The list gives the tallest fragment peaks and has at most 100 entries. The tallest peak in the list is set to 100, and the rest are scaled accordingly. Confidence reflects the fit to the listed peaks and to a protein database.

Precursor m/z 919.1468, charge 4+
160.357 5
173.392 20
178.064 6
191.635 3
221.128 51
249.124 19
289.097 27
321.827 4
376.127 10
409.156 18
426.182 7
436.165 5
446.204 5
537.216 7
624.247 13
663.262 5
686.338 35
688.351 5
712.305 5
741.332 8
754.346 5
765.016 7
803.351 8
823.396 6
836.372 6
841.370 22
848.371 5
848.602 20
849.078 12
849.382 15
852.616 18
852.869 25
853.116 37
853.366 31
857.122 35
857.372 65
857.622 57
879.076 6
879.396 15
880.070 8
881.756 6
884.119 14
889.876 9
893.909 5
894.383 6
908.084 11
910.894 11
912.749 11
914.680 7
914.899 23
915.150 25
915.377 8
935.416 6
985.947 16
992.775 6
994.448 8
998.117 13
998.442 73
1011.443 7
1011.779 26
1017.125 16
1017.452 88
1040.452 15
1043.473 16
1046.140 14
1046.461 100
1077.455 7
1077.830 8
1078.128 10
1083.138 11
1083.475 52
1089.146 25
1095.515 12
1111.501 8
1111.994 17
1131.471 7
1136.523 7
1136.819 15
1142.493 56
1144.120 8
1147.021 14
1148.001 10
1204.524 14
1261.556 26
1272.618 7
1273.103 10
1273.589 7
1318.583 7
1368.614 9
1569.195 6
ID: TFC[Carbamidomethyl]QSGPC[Carbamidomethyl]TINNAHN[Deamidated]TESFTFYTGNHPHNYR 50%; TFC[Carbamidomethyl]QSGPC[Carbamidomethyl]TINN[Deamidated]AHNTESFTFYTGNHPHNYR 40%; TFC[Carbamidomethyl]QSGPC[Carbamidomethyl]TIN[Deamidated]NAHNTESFTFYTGNHPHNYR 5%
The peaks do not settle the modification site.
Protein match: Uncharacterized protein (FEAC_24950, A0A0D8FU75)
Protein's organism: Ferrimicrobium acidiphilum
Peaks accounted for (first sequence):
ion	m/z
y27+++	1046.46
y26+++	1017.45
y25+++	998.44
y29++++ isotope	857.37
y29++++ 2nd isotope	857.62
y29+++	1142.49
a2	221.13
y5	686.34
y29++++	857.12
internal C[Carbamidomethyl]Q	289.10
y21++	1261.56
prec-NH3++++ isotope	915.15
y28+++	1089.15
prec-NH3++++	914.90
y21+++	841.37
b2	249.12
b3	409.16
y18++	1111.99
y17++	1043.47
y16++	985.95
y20++	1204.52
b5	624.25
y9	1095.52
y23+++	912.75
internal C[Carbamidomethyl]QS	376.13
y23++	1368.61
y20+++	803.35
b4	537.22
y6	823.40
y15++	935.42
y22+++	879.08
y27++	1569.20
internal FC[Carbamidomethyl]Q	436.17
b6-H2O	663.26

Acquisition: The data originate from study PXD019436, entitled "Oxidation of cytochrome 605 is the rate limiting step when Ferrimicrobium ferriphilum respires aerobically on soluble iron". The sample is from Ferrimicrobium acidiphilum DSM 19497. Experimental condition: run type: fraction series; strain: DSM 19497; material: cells; fraction: basic reverse phase fraction 11. Peptides were produced with trypsin as the protease. Fragmentation: HCD; instrument: Orbitrap Fusion.